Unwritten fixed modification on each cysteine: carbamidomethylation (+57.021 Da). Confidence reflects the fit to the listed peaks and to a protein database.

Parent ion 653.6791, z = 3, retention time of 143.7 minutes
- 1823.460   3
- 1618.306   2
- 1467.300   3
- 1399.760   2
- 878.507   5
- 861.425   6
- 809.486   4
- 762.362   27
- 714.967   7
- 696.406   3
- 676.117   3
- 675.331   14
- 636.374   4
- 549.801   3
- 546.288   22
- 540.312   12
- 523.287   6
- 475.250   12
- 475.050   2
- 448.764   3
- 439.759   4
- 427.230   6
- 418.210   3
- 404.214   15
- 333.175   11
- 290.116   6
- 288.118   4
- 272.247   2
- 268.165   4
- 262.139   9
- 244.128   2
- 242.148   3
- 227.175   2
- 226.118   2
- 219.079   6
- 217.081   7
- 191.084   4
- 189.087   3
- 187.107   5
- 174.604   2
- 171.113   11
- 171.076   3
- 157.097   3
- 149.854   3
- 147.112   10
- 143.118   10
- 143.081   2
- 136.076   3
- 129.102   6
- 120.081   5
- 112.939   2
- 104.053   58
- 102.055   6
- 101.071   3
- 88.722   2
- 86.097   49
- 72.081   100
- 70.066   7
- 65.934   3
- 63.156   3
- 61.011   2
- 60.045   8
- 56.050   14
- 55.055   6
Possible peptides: {"LGANAILGVSMAVSEAAAADK": "99%"}
Monoisotopic mass: 1958.0143 Da | Intensity explained: 81% | Cleavages seen: 14 of 20 | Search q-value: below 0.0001 | Observed mass: 1958.015 Da | Stretches of unproven order: L1-G2, N4-A5, L7-V9, S10-A12
Assigned peaks:
- 1823.460   3 = unassigned
- 1618.306   2 = unassigned
- 1467.300   3 = unassigned
- 1399.760   2 = unassigned
- 878.507   5 = b10-18
- 861.425   6 = y9
- 809.486   4 = b9
- 762.362   27 = y8
- 714.967   7 = unassigned
- 696.406   3 = unassigned
- 676.117   3 = unassigned
- 675.331   14 = y7
- 636.374   4 = b7-17
- 549.801   3 = unassigned
- 546.288   22 = y6
- 540.312   12 = b6
- 523.287   6 = b6-17
- 475.250   12 = y5
- 475.050   2 = unassigned
- 448.764   3 = unassigned
- 439.759   4 = unassigned
- 427.230   6 = b5
- 418.210   3 = unassigned
- 404.214   15 = y4
- 333.175   11 = y3
- 290.116   6 = internal SMA
- 288.118   4 = internal SEA
- 272.247   2 = unassigned
- 268.165   4 = unassigned
- 262.139   9 = y2
- 244.128   2 = y2-18
- 242.148   3 = b3
- 227.175   2 = internal IL
- 226.118   2 = unassigned
- 219.079   6 = internal SM
- 217.081   7 = internal SE
- 191.084   4 = internal SM-28
- 189.087   3 = internal SE-28
- 187.107   5 = internal VS
- 174.604   2 = unassigned
- 171.113   11 = b2
- 171.076   3 = unassigned
- 157.097   3 = internal GV
- 149.854   3 = unassigned
- 147.112   10 = y1
- 143.118   10 = a2
- 143.081   2 = internal AA
- 136.076   3 = unassigned
- 129.102   6 = y1-18
- 120.081   5 = unassigned
- 112.939   2 = unassigned
- 104.053   58 = Imm-M
- 102.055   6 = Imm-E
- 101.071   3 = unassigned
- 88.722   2 = unassigned
- 86.097   49 = Imm-L/I
- 72.081   100 = Imm-V
- 70.066   7 = unassigned
- 65.934   3 = unassigned
- 63.156   3 = unassigned
- 61.011   2 = unassigned
- 60.045   8 = Imm-S
- 56.050   14 = unassigned
- 55.055   6 = unassigned

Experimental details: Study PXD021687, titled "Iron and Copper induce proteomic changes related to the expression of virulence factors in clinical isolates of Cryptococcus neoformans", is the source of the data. The sample originates from Cryptococcus neoformans VNI. Sample details: strain: clinical isolate 2807 (VNI); material: cytoplasmic protein extract of yeast cells; medium: minimal medium. The proteins had been digested by trypsin. Mass spectrometer used: Q Exactive HF.